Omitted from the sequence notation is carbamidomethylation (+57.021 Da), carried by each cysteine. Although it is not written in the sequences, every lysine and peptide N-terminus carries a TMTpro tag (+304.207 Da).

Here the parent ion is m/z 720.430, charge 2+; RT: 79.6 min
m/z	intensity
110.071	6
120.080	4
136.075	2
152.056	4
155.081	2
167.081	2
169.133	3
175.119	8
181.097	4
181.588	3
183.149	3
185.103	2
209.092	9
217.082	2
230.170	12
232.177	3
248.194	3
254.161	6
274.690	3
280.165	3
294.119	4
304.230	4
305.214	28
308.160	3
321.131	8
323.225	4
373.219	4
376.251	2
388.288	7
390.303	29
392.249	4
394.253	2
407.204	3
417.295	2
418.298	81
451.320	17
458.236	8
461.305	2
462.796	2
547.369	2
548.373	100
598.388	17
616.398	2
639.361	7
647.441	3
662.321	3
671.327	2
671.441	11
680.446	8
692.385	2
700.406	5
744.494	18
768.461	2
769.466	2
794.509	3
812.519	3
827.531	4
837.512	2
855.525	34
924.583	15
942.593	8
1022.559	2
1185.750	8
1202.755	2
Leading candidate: IPT[+79.9663]PVPK (prob. 99%)
Molecular formula: C52[13C]14H113N10[15N]4O18P
Backbone bonds with an ion: 5 of 6
Protein match: Sine oculis-binding protein homolog (Sobp, Q0P5V2)
Residues: 345-351
Neutral mass: 1438.845 Da
Residues the ladder does not order: P2-T3
Matched peaks:
110.071	6	?
120.080	4	?
136.075	2	?
152.056	4	?
155.081	2	?
167.081	2	?
169.133	3	?
175.119	8	?
181.097	4	?
181.588	3	?
183.149	3	?
185.103	2	?
209.092	9	?
217.082	2	?
230.170	12	?
232.177	3	?
248.194	3	?
254.161	6	?
274.690	3	?
280.165	3	?
294.119	4	?
304.230	4	?
305.214	28	tag ion
308.160	3	?
321.131	8	?
323.225	4	?
373.219	4	?
376.251	2	?
388.288	7	?
390.303	29	a1
392.249	4	?
394.253	2	?
407.204	3	?
417.295	2	?
418.298	81	b1
451.320	17	y1
458.236	8	?
461.305	2	?
462.796	2	y6-H3PO4 2+
547.369	2	?
548.373	100	y2
598.388	17	b3-H3PO4
616.398	2	?
639.361	7	?
647.441	3	y3
662.321	3	?
671.327	2	?
671.441	11	precursor-H3PO4 2+
680.446	8	?
692.385	2	?
700.406	5	?
744.494	18	y4
768.461	2	?
769.466	2	?
794.509	3	b5-H3PO4
812.519	3	?
827.531	4	y5-H3PO4
837.512	2	?
855.525	34	?
924.583	15	y6-H3PO4
942.593	8	?
1022.559	2	y6
1185.750	8	?
1202.755	2	?

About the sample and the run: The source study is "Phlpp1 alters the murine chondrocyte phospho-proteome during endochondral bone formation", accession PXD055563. The sample under study is from Mus musculus. Conditions of this sample: material: chondrocytes; extract: phosphopeptide enriched (Fe-NTA); fraction: 05. The protein sample was treated with trypsin for digestion. Mass spectrometer: Orbitrap Fusion Lumos.